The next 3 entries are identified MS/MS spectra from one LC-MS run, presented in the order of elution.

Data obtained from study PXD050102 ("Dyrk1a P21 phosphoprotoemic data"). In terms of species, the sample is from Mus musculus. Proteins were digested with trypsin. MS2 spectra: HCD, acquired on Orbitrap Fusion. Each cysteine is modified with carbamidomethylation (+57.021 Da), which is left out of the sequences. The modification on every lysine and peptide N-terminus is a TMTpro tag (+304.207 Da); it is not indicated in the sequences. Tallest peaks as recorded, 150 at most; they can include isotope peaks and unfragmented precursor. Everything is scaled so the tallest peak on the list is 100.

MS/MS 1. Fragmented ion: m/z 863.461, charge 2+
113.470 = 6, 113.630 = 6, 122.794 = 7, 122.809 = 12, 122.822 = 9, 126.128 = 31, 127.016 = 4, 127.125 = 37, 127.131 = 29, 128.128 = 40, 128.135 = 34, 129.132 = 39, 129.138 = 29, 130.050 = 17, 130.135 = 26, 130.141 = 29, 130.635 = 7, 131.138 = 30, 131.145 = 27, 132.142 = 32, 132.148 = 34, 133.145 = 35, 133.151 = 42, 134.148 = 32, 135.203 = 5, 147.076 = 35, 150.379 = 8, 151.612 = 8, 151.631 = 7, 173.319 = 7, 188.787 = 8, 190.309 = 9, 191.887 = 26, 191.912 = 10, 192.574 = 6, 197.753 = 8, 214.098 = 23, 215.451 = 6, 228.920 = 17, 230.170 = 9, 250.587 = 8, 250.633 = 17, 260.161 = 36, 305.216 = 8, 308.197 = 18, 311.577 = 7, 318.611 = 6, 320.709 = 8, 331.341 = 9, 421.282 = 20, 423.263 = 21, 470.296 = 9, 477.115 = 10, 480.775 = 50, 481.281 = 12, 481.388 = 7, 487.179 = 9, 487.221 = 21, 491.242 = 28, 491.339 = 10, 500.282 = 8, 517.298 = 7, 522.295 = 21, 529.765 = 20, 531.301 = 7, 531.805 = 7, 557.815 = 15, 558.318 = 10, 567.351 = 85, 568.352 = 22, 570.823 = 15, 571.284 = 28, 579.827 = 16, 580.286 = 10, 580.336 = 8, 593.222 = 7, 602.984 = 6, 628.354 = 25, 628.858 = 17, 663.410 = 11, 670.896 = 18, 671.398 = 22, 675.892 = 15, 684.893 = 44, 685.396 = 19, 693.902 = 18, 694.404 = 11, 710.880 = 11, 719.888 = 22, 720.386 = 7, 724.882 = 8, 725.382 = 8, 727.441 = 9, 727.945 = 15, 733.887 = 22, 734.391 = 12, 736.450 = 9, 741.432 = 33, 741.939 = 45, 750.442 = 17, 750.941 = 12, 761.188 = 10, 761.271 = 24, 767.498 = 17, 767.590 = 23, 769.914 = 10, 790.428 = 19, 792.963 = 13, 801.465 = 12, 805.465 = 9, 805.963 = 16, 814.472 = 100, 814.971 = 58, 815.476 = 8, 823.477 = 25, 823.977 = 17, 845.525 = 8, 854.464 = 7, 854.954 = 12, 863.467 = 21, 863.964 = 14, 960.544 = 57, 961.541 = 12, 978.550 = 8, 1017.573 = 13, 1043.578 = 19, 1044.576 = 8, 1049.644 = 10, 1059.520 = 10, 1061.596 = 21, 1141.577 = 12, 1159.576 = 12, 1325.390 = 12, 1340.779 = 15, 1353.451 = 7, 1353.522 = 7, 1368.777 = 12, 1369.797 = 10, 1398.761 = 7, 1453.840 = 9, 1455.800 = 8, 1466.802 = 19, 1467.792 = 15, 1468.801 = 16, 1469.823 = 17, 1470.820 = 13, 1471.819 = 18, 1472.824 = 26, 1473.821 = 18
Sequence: TTRLS[Phospho]DTPPLLQ
Certainty: 0.95
Peak labels:
m/z 147.076: y1
m/z 260.161: y2
m/z 470.296: y4
m/z 567.351: y5
m/z 663.410: b3
m/z 529.765: b6^2
m/z 1159.576: b7
m/z 580.286: b7^2
m/z 733.887: b10^2
m/z 790.428: b11^2
m/z 845.525: b5-98
m/z 960.544: b6-98
m/z 480.775: b6-98^2
m/z 1061.596: b7-98
m/z 1141.577: b7-18
m/z 531.301: b7-98^2
m/z 571.284: b7-18^2
m/z 579.827: b8-98^2
m/z 628.354: b9-98^2
m/z 1368.777: b10-98
m/z 684.893: b10-98^2
m/z 724.882: b10-18^2
m/z 725.382: b10-17^2
m/z 741.432: b11-98^2
m/z 814.472: precursor-98^2
m/z 854.464: precursor-18^2
m/z 854.954: precursor-17^2
m/z 308.197: internal-PPL
m/z 421.282: internal-PPLL
m/z 305.216: tag ion
m/z 126.128: tag reporter
m/z 127.125: tag reporter
m/z 127.131: tag reporter
m/z 128.128: tag reporter
m/z 128.135: tag reporter
m/z 129.132: tag reporter
m/z 129.138: tag reporter
m/z 130.135: tag reporter
m/z 130.141: tag reporter
m/z 131.138: tag reporter
m/z 131.145: tag reporter
m/z 132.142: tag reporter
m/z 132.148: tag reporter
m/z 133.145: tag reporter
m/z 133.151: tag reporter
m/z 134.148: tag reporter
m/z 481.281: b6-98^2 M+1
m/z 531.805: b7-98^2 M+1
m/z 568.352: y5 M+1
m/z 628.858: b9-98^2 M+1
m/z 685.396: b10-98^2 M+1
m/z 734.391: b10^2 M+1
m/z 741.939: b11-98^2 M+1
m/z 814.971: precursor-98^2 M+1
m/z 815.476: precursor-98^2 M+2
m/z 961.541: b6-98 M+1

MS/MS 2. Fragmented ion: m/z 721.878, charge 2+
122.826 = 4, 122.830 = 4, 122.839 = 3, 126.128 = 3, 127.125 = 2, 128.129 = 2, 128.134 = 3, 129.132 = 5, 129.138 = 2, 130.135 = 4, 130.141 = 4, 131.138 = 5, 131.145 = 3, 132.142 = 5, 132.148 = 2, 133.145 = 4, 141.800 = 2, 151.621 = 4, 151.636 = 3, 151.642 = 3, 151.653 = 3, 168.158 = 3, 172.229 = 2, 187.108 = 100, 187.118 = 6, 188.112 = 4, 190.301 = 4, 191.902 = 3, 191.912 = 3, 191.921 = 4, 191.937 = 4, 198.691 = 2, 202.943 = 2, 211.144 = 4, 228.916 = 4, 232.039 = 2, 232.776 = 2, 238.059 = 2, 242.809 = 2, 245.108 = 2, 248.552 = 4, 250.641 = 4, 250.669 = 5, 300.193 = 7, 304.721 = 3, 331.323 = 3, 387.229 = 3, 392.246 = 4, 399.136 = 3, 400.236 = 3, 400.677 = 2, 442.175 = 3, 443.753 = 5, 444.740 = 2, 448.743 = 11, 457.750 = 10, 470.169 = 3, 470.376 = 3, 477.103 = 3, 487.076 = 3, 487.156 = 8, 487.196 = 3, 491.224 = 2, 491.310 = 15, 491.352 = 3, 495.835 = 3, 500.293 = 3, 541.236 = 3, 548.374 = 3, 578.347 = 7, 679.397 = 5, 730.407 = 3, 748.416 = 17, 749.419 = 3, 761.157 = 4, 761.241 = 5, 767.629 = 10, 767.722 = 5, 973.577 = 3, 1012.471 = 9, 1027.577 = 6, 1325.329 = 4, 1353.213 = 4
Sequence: SVSTS[Phospho]PSILPA
Certainty: 0.95
Peak labels:
m/z 187.108: y2
m/z 300.193: y3
m/z 392.246: b1
m/z 491.310: b2
m/z 578.347: b3
m/z 679.397: b4
m/z 748.416: b5-98
m/z 1012.471: b7-18
m/z 211.144: internal-LP
m/z 126.128: tag reporter
m/z 127.125: tag reporter
m/z 128.129: tag reporter
m/z 128.134: tag reporter
m/z 129.132: tag reporter
m/z 129.138: tag reporter
m/z 130.135: tag reporter
m/z 130.141: tag reporter
m/z 131.138: tag reporter
m/z 131.145: tag reporter
m/z 132.142: tag reporter
m/z 132.148: tag reporter
m/z 133.145: tag reporter
m/z 188.112: y2 M+1
m/z 749.419: b5-98 M+1

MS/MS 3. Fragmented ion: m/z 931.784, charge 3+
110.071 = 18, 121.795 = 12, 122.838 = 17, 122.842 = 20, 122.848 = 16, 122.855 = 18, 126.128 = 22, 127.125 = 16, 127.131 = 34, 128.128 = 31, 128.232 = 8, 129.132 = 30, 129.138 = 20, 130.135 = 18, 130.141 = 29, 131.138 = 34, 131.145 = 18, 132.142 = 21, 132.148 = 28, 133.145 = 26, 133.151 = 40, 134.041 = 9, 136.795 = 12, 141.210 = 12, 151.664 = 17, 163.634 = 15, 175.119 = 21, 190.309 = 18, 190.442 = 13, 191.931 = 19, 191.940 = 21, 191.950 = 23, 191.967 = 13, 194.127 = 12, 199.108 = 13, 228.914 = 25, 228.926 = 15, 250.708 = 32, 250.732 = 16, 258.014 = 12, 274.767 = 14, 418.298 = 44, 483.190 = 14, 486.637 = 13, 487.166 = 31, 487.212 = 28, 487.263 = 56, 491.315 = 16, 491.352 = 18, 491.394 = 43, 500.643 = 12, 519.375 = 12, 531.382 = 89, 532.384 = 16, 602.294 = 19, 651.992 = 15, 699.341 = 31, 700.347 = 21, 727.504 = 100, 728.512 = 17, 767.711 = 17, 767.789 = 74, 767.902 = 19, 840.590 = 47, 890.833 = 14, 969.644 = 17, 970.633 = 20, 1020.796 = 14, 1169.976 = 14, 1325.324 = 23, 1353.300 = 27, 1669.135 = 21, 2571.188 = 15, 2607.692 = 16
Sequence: LLPVLEQDGAENTQDS[Phospho]PDGPASR
Certainty: 0.85
Peak labels:
m/z 175.119: y1
m/z 487.263: y5
m/z 602.294: y6
m/z 699.341: y7
m/z 418.298: b1
m/z 531.382: b2
m/z 727.504: b4
m/z 840.590: b5
m/z 126.128: tag reporter
m/z 127.125: tag reporter
m/z 127.131: tag reporter
m/z 128.128: tag reporter
m/z 129.132: tag reporter
m/z 129.138: tag reporter
m/z 130.135: tag reporter
m/z 130.141: tag reporter
m/z 131.138: tag reporter
m/z 131.145: tag reporter
m/z 132.142: tag reporter
m/z 132.148: tag reporter
m/z 133.145: tag reporter
m/z 133.151: tag reporter
m/z 532.384: b2 M+1
m/z 700.347: y7 M+1
m/z 728.512: b4 M+1